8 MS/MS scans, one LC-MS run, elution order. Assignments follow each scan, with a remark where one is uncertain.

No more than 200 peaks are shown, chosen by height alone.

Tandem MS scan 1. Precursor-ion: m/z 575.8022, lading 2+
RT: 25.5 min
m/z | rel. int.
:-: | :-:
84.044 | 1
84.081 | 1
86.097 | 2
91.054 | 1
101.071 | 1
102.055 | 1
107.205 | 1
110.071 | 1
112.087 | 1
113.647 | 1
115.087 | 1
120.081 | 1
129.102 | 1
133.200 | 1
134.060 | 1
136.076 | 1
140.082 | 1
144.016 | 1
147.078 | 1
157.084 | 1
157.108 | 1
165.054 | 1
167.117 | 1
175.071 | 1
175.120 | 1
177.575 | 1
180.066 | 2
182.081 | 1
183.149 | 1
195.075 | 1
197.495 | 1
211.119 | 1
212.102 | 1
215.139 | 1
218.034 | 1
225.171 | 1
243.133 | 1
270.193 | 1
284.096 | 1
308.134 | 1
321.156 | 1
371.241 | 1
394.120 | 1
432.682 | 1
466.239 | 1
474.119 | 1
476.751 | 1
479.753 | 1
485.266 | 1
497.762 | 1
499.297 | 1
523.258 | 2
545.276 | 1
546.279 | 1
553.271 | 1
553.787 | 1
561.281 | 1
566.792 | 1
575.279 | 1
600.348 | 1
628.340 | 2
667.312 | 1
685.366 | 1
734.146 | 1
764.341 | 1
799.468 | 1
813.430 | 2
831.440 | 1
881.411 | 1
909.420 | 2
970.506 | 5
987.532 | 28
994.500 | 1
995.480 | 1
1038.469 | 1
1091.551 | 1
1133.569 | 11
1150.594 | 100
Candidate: RITQEGQRY
Certainty: 90%
PTMs: none
Calculated mass: 1149.5891 Da
Mass error: +0.7 ppm
Interpreted peaks:
precursor: 1150.594
b7: 813.430
b5: 628.340
y4: 523.258
imm(L/I): 86.097
b8 2+: 485.266
y7: 881.411
y2-NH3: 321.156
y8: 994.500
y1: 182.081
imm(Y): 136.076
a5: 600.348
imm(R-NH3): 112.087
imm(E-H2O): 84.044
precursor-H2O 2+: 566.792
b6: 685.366
b4: 499.297
b8-NH3 2+: 476.751
y3: 466.239
imm(Q): 101.071
b2: 270.193
b3: 371.241
imm(E): 102.055

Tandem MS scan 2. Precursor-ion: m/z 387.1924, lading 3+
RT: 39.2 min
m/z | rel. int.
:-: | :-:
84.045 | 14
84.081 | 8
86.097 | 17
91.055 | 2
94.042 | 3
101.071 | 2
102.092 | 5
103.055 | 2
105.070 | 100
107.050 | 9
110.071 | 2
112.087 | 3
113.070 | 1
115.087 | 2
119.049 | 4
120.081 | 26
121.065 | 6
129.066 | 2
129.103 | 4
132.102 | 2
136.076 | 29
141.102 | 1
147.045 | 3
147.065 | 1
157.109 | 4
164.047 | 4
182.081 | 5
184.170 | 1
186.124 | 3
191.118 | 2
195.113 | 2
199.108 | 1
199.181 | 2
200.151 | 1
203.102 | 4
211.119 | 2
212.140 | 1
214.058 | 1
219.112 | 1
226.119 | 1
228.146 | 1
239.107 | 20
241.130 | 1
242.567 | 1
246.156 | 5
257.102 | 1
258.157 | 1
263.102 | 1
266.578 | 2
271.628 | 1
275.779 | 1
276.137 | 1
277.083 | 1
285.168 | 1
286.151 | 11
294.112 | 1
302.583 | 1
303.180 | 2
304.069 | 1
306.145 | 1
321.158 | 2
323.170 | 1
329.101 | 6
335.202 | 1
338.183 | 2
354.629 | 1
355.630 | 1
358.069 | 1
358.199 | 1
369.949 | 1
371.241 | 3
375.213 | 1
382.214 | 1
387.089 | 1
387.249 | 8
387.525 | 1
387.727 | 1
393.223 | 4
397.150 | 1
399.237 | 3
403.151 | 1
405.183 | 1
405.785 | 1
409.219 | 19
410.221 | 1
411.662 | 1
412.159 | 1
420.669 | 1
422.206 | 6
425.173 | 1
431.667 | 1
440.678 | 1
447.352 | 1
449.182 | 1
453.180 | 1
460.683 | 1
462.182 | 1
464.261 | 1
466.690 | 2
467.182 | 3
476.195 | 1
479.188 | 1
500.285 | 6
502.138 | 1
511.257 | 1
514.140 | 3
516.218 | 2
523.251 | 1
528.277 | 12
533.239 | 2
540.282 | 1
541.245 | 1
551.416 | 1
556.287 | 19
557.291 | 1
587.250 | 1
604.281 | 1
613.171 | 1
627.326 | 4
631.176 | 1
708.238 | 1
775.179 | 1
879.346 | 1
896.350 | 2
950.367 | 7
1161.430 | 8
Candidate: KM[Oxidation]EQAFARY
Certainty: 99%
PTMs: oxidation on M2
Calculated mass: 1158.5492 Da
Mass error: +5.3 ppm
Interpreted peaks:
imm(Y): 136.076
imm(F): 120.081
y4: 556.287
y3: 409.219
imm(E-H2O): 84.045
imm(K-NH3): 84.081
y1: 182.081
y5: 627.326
imm(R-NH3): 112.087
y2-NH3: 321.158
y2: 338.183
imm(Q): 101.071
b4: 533.239
b4-NH3: 516.218
y4 13C: 557.291
b2-CH4SO: 212.140
b5: 604.281
y3 13C: 410.221
b5-NH3: 587.250
int(FAR): 375.213
b2: 276.137
b3: 405.183

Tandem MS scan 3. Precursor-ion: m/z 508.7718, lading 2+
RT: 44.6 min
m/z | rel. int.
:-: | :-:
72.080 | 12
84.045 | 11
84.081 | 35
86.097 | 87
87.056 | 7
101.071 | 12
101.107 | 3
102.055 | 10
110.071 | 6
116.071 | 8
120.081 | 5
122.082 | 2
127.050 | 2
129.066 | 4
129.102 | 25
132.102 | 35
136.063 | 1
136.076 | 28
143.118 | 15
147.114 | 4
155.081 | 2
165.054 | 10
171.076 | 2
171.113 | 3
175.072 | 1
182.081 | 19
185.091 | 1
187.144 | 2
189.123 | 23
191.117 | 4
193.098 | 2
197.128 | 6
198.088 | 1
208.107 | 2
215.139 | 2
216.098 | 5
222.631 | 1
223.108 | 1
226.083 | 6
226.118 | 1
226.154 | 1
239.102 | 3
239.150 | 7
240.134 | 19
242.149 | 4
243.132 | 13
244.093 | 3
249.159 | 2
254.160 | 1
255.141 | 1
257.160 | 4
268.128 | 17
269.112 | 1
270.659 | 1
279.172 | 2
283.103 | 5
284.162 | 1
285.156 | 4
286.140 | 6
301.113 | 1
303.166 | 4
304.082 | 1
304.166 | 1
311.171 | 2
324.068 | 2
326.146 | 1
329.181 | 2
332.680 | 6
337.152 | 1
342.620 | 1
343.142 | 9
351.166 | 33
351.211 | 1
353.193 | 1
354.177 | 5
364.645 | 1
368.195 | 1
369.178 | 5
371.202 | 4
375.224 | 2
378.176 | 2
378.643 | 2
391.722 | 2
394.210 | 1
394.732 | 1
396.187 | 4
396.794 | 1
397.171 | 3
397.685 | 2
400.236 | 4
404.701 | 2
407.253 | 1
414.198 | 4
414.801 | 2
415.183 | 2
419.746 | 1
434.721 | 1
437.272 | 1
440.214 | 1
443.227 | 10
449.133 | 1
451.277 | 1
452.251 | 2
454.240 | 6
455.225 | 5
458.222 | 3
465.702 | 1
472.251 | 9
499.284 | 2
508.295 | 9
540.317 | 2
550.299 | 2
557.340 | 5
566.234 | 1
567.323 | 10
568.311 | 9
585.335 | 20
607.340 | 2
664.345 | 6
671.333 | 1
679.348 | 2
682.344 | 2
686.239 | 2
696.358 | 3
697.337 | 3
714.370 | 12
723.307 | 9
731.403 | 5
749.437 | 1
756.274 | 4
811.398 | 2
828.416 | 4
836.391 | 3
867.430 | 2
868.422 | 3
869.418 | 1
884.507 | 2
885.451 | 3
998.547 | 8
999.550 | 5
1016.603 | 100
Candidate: KQNTIENGL
Certainty: 99%
PTMs: none
Calculated mass: 1015.5298 Da
Mass error: -0.8 ppm
Interpreted peaks:
imm(L/I): 86.097
imm(K-NH3): 84.081
y1: 132.102
y2: 189.123
b5: 585.335
b2-NH3: 240.134
b6: 714.370
imm(Q): 101.071
imm(E-H2O): 84.045
b8 2+: 443.227
b5-H2O: 567.323
imm(E): 102.055
b4: 472.251
b5-NH3: 568.311
imm(N): 87.056
b2-H2O: 239.150
b4-H2O: 454.240
y3-NH3: 286.140
b3-NH3: 354.177
int(ENG-H2O): 283.103
b4-NH3: 455.225
a5: 557.340
b3: 371.202
y4-H2O: 414.198
y3-H2O: 285.156
b2: 257.160
y3: 303.166
b7: 828.416
b8-NH3: 868.422
a1: 101.107
y2-H2O: 171.113
int(NTIE): 458.222
y4-NH3: 415.183
int(NTI-H2O): 311.171
b7-NH3: 811.398
b8-H2O: 867.430
int(NTI): 329.181
int(ENG): 301.113
b5-H2O 2+: 284.162
b3-H2O: 353.193
b8-NH3 13C: 869.418

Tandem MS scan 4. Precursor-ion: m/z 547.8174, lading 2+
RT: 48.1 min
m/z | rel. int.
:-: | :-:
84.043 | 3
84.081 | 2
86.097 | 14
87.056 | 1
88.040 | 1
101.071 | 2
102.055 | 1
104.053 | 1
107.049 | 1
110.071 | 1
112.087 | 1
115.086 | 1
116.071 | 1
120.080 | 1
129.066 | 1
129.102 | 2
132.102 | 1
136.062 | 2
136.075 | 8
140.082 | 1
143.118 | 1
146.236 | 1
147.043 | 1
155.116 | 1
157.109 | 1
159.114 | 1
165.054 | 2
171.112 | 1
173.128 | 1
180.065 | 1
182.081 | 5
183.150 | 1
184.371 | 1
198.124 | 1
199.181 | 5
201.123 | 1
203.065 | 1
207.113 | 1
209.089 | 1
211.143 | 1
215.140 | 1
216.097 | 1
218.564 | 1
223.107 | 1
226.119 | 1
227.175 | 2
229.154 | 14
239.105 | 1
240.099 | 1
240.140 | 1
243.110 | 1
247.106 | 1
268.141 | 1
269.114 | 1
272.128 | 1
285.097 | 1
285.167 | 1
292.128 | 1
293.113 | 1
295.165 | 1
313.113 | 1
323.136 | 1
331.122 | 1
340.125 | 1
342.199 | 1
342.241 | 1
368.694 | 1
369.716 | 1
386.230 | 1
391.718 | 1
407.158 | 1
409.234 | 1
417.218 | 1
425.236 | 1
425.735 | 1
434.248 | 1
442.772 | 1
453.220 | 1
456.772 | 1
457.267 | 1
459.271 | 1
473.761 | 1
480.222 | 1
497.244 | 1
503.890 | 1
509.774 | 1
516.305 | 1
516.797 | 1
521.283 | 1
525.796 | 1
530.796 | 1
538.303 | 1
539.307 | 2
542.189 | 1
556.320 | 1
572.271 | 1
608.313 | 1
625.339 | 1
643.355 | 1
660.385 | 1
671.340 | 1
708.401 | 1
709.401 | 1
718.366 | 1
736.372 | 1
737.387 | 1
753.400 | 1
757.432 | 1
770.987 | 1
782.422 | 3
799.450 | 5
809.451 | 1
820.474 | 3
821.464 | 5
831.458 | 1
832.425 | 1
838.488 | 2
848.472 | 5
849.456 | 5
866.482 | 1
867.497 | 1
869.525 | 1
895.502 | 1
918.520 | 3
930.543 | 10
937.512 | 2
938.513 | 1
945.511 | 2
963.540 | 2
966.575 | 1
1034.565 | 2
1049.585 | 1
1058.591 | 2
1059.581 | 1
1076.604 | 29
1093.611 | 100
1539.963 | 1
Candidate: QPDRKQLPL
Certainty: 65%
Next best: RSPKSAAPAPI [5%]
Interpreted peaks for the leading candidate:
y2: 229.154
imm(L/I): 86.097
b7-NH3: 849.456
b7-H2O: 848.472
imm(Q-NH3): 84.043
precursor-NH3 2+: 539.307
imm(K-NH3): 84.081
a1: 101.071
a7: 838.488
b8: 963.540
b8-H2O: 945.511
b7: 866.482
b6-NH3: 736.372
b5-NH3: 608.313
imm(R-NH3): 112.087
b8-NH3 2+: 473.761
imm(D): 88.040
b5: 625.339
y7: 869.525
b6: 753.400
b7-NH3 2+: 425.236
y2-H2O: 211.143
y8: 966.575
b6-NH3 2+: 368.694
b4: 497.244
y1: 132.102
b4-NH3: 480.222
a2: 198.124
b3-H2O: 323.136
y3: 342.241
b2-NH3: 209.089
b2: 226.119
b7-NH3 2+ 13C: 425.735

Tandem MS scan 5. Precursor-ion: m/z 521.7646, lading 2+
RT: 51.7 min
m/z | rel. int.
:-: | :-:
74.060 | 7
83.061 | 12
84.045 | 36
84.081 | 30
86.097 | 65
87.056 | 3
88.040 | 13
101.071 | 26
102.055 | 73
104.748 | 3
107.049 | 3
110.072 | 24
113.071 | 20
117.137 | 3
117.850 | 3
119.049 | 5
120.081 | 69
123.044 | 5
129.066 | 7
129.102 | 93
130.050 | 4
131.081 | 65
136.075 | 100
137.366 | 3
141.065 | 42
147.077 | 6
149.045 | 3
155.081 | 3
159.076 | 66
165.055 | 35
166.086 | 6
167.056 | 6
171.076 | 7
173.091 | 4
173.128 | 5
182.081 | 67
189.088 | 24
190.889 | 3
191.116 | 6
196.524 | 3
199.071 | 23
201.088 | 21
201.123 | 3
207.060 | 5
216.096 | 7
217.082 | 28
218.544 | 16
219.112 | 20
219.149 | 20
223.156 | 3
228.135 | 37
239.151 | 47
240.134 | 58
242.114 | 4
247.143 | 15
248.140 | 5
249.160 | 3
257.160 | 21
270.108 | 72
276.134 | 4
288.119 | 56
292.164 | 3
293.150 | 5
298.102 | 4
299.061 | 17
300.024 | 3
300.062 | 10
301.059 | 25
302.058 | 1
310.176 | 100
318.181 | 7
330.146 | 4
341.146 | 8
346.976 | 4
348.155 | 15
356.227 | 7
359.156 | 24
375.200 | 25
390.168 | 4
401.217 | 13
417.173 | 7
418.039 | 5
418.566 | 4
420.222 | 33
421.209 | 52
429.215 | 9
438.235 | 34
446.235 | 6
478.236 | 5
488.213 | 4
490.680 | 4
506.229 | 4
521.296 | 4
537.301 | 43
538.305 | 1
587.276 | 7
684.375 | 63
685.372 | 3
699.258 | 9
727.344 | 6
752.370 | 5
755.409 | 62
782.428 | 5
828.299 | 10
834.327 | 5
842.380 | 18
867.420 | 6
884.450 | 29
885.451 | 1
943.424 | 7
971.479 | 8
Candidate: ASEAFVQKY
Certainty: 99%
PTMs: none
Calculated mass: 1041.5131 Da
Mass error: +1.5 ppm
Interpreted peaks:
imm(Y): 136.075
y2: 310.176
imm(E): 102.055
b3-H2O: 270.108
imm(F): 120.081
y1: 182.081
b2: 159.076
a2: 131.081
y5: 684.375
y6: 755.409
b3: 288.119
y3-NH3: 421.209
y4: 537.301
b2-H2O: 141.065
int(VQ): 228.135
imm(E-H2O): 84.045
y3: 438.235
y3-H2O: 420.222
imm(K-NH3): 84.081
y7: 884.450
int(SE): 217.082
imm(Q): 101.071
int(FVQ): 375.200
b4: 359.156
int(SE-CO): 189.088
int(SE-H2O): 199.071
int(QK): 257.160
int(EA): 201.088
int(FV-CO): 219.149
int(AF): 219.112
int(EAF): 348.155
int(FV): 247.143
b4-H2O: 341.146
y8: 971.479
int(VQK): 356.227
b6-H2O: 587.276
int(AFV): 318.181
int(AF-CO): 191.116
y7-NH3: 867.420
y2-NH3: 293.150
int(EAF-H2O): 330.146
b5: 506.229
b5-H2O: 488.213
int(EA-CO): 173.091
y2-H2O: 292.164
y5 13C: 685.372
y4 13C: 538.305
y7 13C: 885.451

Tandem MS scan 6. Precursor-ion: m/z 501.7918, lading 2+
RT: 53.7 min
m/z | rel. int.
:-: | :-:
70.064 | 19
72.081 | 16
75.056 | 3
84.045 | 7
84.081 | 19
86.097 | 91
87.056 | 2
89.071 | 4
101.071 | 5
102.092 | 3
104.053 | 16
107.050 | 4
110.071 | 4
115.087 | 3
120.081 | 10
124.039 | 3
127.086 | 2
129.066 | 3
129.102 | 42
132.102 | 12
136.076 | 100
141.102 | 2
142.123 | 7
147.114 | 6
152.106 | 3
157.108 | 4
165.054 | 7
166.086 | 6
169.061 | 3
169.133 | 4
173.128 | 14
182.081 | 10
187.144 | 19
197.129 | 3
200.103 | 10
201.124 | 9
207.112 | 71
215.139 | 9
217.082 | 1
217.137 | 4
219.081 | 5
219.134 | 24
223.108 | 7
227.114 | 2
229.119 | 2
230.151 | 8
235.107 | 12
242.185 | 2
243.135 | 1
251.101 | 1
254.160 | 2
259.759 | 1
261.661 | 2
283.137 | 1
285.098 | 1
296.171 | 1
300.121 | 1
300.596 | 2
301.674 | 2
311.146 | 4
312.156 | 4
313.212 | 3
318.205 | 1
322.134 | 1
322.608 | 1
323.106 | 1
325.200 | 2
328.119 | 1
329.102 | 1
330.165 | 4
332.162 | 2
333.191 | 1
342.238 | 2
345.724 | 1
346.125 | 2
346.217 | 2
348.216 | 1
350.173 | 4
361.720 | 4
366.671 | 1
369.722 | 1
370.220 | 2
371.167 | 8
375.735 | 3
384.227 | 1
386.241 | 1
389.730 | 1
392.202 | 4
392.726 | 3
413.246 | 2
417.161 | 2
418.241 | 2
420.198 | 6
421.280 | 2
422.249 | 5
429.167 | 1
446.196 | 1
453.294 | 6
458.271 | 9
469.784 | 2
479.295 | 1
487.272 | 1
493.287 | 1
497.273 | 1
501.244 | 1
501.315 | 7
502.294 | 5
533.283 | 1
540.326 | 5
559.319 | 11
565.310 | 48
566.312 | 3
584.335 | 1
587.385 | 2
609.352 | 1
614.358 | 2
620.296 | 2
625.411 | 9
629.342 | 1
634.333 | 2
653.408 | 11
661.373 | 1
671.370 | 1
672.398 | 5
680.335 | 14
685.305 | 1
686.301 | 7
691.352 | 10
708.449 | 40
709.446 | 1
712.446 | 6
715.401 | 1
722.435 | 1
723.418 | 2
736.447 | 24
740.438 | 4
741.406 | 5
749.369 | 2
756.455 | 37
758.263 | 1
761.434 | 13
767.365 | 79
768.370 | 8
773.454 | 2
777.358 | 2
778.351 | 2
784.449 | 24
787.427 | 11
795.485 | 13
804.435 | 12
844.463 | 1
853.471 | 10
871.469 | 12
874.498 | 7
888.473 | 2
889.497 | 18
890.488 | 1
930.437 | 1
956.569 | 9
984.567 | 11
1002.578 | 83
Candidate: RPAKSLMSI
Certainty: 99%
PTMs: none
Calculated mass: 1001.5692 Da
Mass error: -0.1 ppm
Interpreted peaks:
imm(L/I): 86.097
precursor: 1002.578
a7: 756.455
b7: 784.449
y2: 219.134
imm(K-NH3): 84.081
imm(P): 70.064
imm(M): 104.053
b8: 871.469
y1: 132.102
b6: 653.408
b8-H2O: 853.471
y2-H2O: 201.124
a6: 625.411
b4: 453.294
b5: 540.326
y3: 350.173
b7 2+: 392.726
y3-H2O: 332.162
b5-H2O 2+: 261.661
b2: 254.160
b3: 325.200
int(PAKS): 384.227
b6-H2O 2+: 318.205

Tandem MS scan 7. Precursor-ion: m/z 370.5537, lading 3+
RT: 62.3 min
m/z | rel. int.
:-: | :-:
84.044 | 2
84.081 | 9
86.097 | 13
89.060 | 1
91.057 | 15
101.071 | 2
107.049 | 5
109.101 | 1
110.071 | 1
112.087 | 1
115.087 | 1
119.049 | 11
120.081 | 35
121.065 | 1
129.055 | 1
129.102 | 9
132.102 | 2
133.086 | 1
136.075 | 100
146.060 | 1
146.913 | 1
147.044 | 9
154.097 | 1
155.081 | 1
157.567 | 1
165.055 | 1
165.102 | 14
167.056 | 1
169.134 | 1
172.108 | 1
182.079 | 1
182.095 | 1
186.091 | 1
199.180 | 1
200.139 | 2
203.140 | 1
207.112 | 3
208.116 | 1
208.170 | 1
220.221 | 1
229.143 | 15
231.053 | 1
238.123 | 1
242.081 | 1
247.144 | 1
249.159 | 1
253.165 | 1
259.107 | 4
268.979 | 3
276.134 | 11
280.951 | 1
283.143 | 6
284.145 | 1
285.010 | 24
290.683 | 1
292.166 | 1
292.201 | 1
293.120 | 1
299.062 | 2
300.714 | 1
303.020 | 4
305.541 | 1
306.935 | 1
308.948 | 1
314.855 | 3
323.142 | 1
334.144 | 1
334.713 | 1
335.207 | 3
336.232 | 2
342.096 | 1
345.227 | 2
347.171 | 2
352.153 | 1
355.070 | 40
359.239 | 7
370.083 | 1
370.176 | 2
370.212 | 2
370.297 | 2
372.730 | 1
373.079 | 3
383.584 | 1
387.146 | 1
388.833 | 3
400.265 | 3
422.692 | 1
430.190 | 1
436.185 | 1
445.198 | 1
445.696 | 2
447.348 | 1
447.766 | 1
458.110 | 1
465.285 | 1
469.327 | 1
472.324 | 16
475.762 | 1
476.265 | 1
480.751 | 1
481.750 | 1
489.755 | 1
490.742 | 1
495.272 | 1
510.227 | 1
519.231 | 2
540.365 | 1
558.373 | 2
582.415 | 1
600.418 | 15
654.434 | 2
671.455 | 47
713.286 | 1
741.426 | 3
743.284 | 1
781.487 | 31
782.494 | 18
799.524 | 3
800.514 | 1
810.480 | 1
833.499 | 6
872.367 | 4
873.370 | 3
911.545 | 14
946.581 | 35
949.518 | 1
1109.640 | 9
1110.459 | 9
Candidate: YFQAKIRAL
Certainty: 99%
PTMs: none
Calculated mass: 1108.6393 Da
Mass error: -0.0 ppm
Interpreted peaks:
imm(Y): 136.075
y6: 671.455
imm(F): 120.081
y8: 946.581
y4: 472.324
y5: 600.418
imm(L/I): 86.097
int(FQ): 276.134
imm(K-NH3): 84.081
precursor: 1109.640
y3: 359.239
a2: 283.143
y7 2+: 400.265
y1: 132.102
imm(Q): 101.071
y6 2+: 336.232
int(FQA): 347.171
imm(Q-NH3): 84.044
int(AK): 200.139
y6-NH3: 654.434
y5 2+: 300.714
int(AKIR): 469.327
y8-NH3 2+: 465.285
y5-NH3 2+: 292.201
imm(R-NH3): 112.087
y2: 203.140
a2 13C: 284.145

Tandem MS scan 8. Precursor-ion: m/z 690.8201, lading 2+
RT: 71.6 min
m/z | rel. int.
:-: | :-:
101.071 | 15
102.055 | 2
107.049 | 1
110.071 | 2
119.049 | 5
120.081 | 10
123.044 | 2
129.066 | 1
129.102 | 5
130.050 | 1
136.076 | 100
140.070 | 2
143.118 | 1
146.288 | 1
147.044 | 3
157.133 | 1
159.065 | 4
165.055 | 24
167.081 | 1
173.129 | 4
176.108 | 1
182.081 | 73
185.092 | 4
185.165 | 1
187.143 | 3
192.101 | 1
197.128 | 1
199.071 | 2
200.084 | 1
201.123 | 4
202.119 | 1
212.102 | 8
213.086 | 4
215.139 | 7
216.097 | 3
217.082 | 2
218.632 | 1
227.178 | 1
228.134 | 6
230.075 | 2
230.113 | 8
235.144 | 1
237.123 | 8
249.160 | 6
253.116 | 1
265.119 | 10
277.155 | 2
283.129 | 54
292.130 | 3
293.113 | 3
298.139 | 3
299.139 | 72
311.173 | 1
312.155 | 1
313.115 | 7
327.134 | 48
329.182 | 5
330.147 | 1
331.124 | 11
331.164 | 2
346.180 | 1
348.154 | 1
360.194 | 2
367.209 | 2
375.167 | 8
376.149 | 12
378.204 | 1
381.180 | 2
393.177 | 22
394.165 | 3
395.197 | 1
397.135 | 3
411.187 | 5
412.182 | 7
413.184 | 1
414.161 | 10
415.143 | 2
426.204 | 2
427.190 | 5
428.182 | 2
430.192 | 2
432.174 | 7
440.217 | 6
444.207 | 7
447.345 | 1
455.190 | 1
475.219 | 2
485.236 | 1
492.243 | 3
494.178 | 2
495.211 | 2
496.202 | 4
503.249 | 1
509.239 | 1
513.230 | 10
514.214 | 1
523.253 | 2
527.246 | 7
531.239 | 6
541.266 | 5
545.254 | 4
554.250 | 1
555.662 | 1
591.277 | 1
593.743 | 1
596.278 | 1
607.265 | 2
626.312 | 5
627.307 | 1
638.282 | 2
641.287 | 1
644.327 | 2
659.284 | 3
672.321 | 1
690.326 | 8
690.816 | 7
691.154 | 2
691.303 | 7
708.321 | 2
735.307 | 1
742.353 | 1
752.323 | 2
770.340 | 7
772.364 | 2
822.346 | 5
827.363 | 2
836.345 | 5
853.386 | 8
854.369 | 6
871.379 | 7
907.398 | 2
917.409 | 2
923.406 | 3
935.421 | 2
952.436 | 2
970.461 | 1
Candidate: YYITNDTVQTY
Certainty: 99%
PTMs: none
Calculated mass: 1379.6245 Da
Mass error: +0.8 ppm
Interpreted peaks:
imm(Y): 136.076
y1: 182.081
a2: 299.139
y2: 283.129
b2: 327.134
y3-H2O: 393.177
imm(Q): 101.071
int(TND): 331.124
y2-H2O: 265.119
int(QT): 230.113
int(QT-H2O): 212.102
int(TNDT): 432.174
b7: 871.379
int(ITND): 444.207
int(TND-H2O): 313.115
b6: 770.340
int(IT): 215.139
precursor 2+: 690.816
b3: 440.217
int(YI-CO): 249.160
int(VQ): 228.134
int(ITN): 329.182
y3: 411.187
b4: 541.266
int(TV): 201.123
int(TV-CO): 173.129
int(TN): 216.097
y8-H2O: 923.406
int(IT-CO): 187.143
y4-H2O: 492.243
y3-NH3: 394.165
y6-H2O: 708.321
int(DT): 217.082
int(YIT-H2O): 360.194
int(YI): 277.155
b4-H2O: 523.253
b8-H2O: 952.436
int(DT-H2O): 199.071
b5-NH3: 638.282
int(ND): 230.075
int(NDTV): 430.192
b6-H2O: 752.323
int(YIT): 378.204
int(QT-CO): 202.119
int(IT-H2O): 197.128
int(ITN-H2O): 311.173

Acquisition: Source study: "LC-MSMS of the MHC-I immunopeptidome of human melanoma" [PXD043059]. The sample was prepared from Homo sapiens. Experimental condition: extract: MHC class I immunoprecipitated peptides. Digestion: none; peptides measured without protease treatment. MS/MS acquired on orbitrap.